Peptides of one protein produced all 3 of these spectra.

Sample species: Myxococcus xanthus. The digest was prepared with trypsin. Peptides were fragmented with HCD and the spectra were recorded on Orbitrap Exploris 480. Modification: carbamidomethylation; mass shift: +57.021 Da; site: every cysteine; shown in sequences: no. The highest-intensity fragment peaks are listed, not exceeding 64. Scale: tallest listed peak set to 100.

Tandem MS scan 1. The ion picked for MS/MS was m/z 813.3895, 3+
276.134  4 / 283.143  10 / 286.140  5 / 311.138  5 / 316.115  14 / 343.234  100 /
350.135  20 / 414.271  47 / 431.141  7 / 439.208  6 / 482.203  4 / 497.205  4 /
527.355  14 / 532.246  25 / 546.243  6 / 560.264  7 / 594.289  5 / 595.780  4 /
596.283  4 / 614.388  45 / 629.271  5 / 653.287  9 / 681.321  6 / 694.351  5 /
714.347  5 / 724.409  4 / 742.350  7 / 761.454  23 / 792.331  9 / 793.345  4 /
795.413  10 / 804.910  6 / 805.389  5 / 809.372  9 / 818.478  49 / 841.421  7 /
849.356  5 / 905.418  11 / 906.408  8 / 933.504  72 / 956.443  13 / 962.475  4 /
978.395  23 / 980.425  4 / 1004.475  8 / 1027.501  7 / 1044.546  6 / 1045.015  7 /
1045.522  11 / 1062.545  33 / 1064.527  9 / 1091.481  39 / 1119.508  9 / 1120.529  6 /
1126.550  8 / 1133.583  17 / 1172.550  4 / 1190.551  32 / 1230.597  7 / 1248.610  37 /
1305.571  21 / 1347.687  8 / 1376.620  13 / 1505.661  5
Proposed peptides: {"GEYFQSHELVDAEDGFSLAPVK": 0.99}
Fragment matches: 276.134 = internal FQ; 283.143 = internal YF-CO; 286.140 = internal VDA; 311.138 = internal YF; 316.115 = internal DAE; 343.234 = y3; 350.135 = b3; 414.271 = y4; 431.141 = internal DAED; 482.203 = internal QSHE; 497.205 = b4; 527.355 = y5; 546.243 = b9^2+; 595.780 = b10^2+; 596.283 = b10^2+ isotope; 614.388 = y6; 653.287 = b11^2+; 761.454 = y7; 795.413 = y15^2+; 818.478 = y8; 849.356 = b7; 933.504 = y9; 962.475 = y18-H2O^2+; 978.395 = b8; 1044.546 = y10-H2O; 1045.015 = y19^2+; 1045.522 = y10-NH3; 1062.545 = y10; 1091.481 = b9; 1126.550 = y20^2+; 1133.583 = y11; 1172.550 = b10-H2O; 1190.551 = b10; 1230.597 = y12-H2O; 1248.610 = y12; 1305.571 = b11; 1347.687 = y13; 1376.620 = b12; 1505.661 = b13

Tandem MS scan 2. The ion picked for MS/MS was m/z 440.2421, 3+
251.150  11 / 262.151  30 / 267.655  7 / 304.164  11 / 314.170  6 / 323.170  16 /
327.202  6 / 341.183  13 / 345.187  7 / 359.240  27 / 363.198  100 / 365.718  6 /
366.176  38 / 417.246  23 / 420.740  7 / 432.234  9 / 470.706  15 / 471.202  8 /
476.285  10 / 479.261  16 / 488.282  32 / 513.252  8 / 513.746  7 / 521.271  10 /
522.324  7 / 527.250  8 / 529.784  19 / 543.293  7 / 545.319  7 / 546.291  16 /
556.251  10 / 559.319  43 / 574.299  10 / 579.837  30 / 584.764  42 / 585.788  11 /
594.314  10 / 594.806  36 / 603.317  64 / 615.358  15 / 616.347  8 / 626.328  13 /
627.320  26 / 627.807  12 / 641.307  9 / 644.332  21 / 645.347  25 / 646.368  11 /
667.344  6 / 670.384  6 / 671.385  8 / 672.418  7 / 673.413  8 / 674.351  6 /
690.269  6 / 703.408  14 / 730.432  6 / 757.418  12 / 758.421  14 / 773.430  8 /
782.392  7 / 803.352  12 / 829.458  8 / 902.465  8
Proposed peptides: {"LFRVEQELER": 0.99}
Fragment matches: 304.164 = y2; 417.246 = y3; 521.271 = y8-NH3^2+; 529.784 = y8^2+; 546.291 = y4; 594.314 = y9-H2O^2+; 594.806 = y9-NH3^2+; 603.317 = y9^2+; 674.351 = y5; 773.430 = b6; 902.465 = b7
Probable co-eluting peptide: DIHLMGYSHGGLITSR (4+), giving 262.151 = y2; 363.198 = y3; 366.176 = b3; 476.285 = y4; 479.261 = b4; 703.408 = y7

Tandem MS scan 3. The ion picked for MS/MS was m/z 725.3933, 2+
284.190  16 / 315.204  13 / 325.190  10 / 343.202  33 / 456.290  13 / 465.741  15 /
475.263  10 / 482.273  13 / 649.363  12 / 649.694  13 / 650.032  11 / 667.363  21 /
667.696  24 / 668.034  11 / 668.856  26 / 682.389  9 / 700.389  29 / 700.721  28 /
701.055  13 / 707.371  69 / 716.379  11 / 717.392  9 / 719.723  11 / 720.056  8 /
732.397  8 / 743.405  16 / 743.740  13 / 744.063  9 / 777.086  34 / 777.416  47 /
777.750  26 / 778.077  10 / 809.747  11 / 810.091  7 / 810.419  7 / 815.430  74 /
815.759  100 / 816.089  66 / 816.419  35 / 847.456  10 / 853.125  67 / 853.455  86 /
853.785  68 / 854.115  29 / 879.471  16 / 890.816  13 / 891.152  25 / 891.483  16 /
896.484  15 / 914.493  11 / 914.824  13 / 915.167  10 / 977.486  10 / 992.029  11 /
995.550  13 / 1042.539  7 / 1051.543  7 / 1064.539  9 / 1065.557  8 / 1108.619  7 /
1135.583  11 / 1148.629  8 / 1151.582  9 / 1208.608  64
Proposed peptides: {"LKGSGQFFELPAR": 0.99}
Fragment matches: 343.202 = y3; 456.290 = y4; 668.856 = y12^2+; 700.389 = b7-H2O; 716.379 = precursor-H2O^2+; 732.397 = y6; 847.456 = b8-H2O; 879.471 = y7; 977.486 = b9-NH3; 1064.539 = y9; 1151.582 = y10; 1208.608 = y11

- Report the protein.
  FAD-dependent oxidoreductase (HNV28_32945, A0A7Y4IPK5).

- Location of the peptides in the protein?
  LFRVEQELER (89-98), LKGSGQFFELPAR (786-798), GEYFQSHELVDAEDGFSLAPVK (826-847).

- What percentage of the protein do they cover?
  Sequence coverage: 45/1259 residues, 4%.